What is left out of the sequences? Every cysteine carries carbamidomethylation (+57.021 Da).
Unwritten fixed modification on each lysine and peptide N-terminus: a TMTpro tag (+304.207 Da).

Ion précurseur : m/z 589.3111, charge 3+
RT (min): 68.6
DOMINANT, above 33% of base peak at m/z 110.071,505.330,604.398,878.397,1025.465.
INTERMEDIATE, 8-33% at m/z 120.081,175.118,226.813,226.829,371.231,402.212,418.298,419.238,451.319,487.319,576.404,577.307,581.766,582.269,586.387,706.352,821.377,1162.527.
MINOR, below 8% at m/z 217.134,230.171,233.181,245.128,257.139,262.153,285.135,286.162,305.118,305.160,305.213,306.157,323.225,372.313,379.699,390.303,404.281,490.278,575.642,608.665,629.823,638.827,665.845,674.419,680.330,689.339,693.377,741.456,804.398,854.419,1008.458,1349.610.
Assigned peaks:
110.071: imm H
120.081: imm F
175.118: y1
217.134: internal-PF-CO
245.128: internal-PF
257.139: internal-HF-CO
285.135: internal-HF
305.160: y2-NH3
305.213: intact tag
371.231: b4²⁺
390.303: a1
402.212: y3-NH3
418.298: b1
419.238: y3
487.319: b2-H2O
490.278: y4
505.330: b2
576.404: a3
577.307: y5
581.766: y10²⁺
582.269: y10²⁺ iso1
586.387: b3-H2O
604.398: b3
629.823: b9-H2O²⁺
638.827: b9²⁺
706.352: y6
741.456: b4
821.377: y7
878.397: y8
1025.465: y9
1162.527: y10
Candidate sequences:
- LSVHFGDESAPFR - firm, 99%
Mods: only the fixed ones | Chemical formula: C74[13C]7H121N19[15N]2O23 | Calculated mass: 1764.9120 Da | Mass error: -0.3 ppm | Matched intensity: 81% | Bond coverage: 11 of 12 | Residues the ladder does not order: P11-F12

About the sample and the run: The protein sample was treated with trypsin for digestion. Acquisition instrument: Orbitrap Fusion Lumos.